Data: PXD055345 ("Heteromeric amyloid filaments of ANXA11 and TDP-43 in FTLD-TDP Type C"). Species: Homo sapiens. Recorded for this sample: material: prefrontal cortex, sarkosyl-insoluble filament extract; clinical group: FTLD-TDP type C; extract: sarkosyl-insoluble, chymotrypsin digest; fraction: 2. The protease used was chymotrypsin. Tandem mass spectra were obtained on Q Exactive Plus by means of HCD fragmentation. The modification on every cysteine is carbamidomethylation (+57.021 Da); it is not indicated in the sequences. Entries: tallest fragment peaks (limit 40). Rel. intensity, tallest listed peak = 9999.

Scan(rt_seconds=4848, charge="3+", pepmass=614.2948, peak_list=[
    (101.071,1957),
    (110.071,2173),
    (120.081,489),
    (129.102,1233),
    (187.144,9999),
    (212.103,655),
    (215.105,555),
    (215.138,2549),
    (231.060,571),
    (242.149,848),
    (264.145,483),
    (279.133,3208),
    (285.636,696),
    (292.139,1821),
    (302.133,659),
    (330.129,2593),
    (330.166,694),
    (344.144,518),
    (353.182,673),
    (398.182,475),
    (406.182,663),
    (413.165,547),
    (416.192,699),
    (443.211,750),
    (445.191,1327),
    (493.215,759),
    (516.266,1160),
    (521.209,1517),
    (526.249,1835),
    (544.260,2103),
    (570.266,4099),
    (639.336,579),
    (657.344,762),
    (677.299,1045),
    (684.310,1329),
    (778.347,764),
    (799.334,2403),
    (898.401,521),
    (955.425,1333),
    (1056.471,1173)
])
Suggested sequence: TLDDVIQTGVDNPGHPY
P(correct): 99%
Order not shown by the fragments: T1-L2, P13-G14, P16-Y17
Identified fragments: 187.144 a(2), 570.266 y(5), 279.133 y(2), 330.129 int(DDV), 215.138 b(2), 799.334 y(7), 110.071 immonium H, 544.260 b(5), 101.071 immonium Q, 526.249 b(5)-H2O, 292.139 int(PGH), 955.425 y(9), 684.310 y(6), 445.191 b(4), 1056.471 y(10), 516.266 a(5), 242.149 int(IQ), 657.344 b(6), 443.211 int(LDDV), 416.192 y(3), 285.636 y(5)²⁺, 330.166 b(3), 406.182 int(NPGH), 212.103 int(NP), 639.336 b(6)-H2O, 231.060 int(DD), 898.401 y(8), 344.144 int(LDD), 398.182 y(3)-H2O